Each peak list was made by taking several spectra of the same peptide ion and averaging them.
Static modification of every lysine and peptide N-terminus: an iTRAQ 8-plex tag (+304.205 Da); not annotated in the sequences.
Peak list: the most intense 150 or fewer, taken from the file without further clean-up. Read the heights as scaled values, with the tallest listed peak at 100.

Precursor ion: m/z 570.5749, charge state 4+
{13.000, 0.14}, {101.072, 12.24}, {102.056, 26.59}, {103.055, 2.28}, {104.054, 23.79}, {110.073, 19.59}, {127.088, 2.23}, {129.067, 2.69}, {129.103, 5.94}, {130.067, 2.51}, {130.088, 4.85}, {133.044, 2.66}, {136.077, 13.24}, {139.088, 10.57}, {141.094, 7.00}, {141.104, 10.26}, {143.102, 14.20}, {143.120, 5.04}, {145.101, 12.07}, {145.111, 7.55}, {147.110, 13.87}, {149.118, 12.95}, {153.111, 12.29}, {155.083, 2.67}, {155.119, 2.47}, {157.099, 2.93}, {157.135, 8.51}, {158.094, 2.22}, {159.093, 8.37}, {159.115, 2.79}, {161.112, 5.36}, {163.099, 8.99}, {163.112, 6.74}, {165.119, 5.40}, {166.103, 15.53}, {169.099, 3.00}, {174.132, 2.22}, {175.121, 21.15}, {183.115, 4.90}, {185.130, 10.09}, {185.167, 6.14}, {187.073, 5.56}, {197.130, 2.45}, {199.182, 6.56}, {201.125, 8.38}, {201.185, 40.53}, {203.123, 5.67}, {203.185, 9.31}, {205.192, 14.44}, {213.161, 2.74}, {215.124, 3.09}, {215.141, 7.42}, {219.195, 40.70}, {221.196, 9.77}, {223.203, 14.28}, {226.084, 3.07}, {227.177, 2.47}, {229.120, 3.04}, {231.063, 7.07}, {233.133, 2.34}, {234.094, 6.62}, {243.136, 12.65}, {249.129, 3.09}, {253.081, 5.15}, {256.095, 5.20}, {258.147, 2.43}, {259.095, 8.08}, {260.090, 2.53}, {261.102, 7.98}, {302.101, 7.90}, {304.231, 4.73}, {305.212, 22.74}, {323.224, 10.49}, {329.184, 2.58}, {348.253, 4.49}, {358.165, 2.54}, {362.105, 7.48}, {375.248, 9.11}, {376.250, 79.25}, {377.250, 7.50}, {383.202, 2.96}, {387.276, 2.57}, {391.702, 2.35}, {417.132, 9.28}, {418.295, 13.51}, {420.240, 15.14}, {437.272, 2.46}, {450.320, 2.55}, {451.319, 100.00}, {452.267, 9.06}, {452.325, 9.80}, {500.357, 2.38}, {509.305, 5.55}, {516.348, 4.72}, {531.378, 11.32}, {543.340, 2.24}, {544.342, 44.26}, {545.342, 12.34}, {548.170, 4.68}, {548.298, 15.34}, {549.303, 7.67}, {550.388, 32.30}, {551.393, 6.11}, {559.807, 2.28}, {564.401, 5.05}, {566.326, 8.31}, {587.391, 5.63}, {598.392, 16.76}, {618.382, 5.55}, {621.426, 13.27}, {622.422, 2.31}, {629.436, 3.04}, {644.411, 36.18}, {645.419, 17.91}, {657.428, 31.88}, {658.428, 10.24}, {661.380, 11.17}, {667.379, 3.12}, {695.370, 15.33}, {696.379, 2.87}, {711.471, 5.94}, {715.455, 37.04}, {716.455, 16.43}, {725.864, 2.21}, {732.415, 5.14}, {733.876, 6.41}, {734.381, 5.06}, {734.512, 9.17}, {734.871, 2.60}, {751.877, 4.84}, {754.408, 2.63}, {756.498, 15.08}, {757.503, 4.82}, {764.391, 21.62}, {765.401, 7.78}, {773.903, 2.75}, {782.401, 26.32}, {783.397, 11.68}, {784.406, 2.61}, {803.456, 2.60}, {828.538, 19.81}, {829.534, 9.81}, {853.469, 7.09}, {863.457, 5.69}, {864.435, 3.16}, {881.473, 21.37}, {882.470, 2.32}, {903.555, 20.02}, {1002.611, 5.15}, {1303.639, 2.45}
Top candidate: APAIVMDDADLELAVK (secure, 99%)
Mods: only the fixed ones | Molecular formula: C87[13C]14H171N23[15N]2O31S | Monoisotopic mass: 2278.2704 Da | Source protein: Lactaldehyde dehydrogenase (aldA, P25553) | Residues whose order the peaks leave open: P2-A3, M6-E12
Identified fragments: 102.056 imm. E | 104.054 imm. M | 302.101 internal DDA | 305.212 cleaved tag | 348.253 a1+ | 358.165 internal DLE | 362.105 internal MDD | 376.250 b1+ | 377.250 b1+ iso1 | 417.132 internal DDAD | 451.319 y1+ | 452.325 y1+ iso1 | 516.348 a3+ | 544.342 b3+ | 545.342 b3+ iso1 | 550.388 y2+ | 551.393 y2+ iso1 | 566.326 precursor-NH3++++ | 621.426 y3+ | 622.422 y3+ iso1 | 629.436 a4+ | 657.428 b4+ | 658.428 b4+ iso1 | 734.512 y4+ | 756.498 b5+ | 757.503 b5+ iso1

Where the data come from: The specimen is from Escherichia coli. MS2 fragmentation method: HCD.